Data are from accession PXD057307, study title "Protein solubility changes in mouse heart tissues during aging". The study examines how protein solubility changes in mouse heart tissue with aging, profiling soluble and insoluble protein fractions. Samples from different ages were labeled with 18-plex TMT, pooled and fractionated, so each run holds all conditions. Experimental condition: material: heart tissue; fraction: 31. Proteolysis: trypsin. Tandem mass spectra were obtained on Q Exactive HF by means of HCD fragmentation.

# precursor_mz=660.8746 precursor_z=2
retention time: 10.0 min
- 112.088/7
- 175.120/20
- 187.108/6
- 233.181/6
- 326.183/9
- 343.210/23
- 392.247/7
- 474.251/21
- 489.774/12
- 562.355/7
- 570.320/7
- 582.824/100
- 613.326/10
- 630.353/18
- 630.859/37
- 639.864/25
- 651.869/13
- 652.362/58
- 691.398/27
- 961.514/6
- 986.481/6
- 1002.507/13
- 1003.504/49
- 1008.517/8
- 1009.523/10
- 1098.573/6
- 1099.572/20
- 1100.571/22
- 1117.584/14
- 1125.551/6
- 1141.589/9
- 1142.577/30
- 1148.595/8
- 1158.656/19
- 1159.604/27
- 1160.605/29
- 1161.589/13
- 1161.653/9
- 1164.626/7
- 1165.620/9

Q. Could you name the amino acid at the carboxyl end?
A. R = arginine.

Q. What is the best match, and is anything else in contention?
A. (tmtpro)-SGLEMRPAR [secure]

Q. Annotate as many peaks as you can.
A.
mz,ion
112.088,R-NH3 immonium
175.120,y1
326.183,y3-NH3
343.210,y3
392.247,b1
489.774,b6 2+
562.355,b3
613.326,y5-NH3
630.353,y5
651.869,p-H2O 2+
652.362,p-NH3 2+
691.398,b4
961.514,b6-NH3

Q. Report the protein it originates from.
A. Sorbin and SH3 domain-containing protein 1 (Sorbs1, Q62417), residues 1047 to 1055.

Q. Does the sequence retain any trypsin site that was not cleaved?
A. Zero.

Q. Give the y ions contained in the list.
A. y1, y3 and y5.

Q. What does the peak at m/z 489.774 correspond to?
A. m/z 489.774: b6 2+, the first 6 residues (SGLEMR), charge 2+.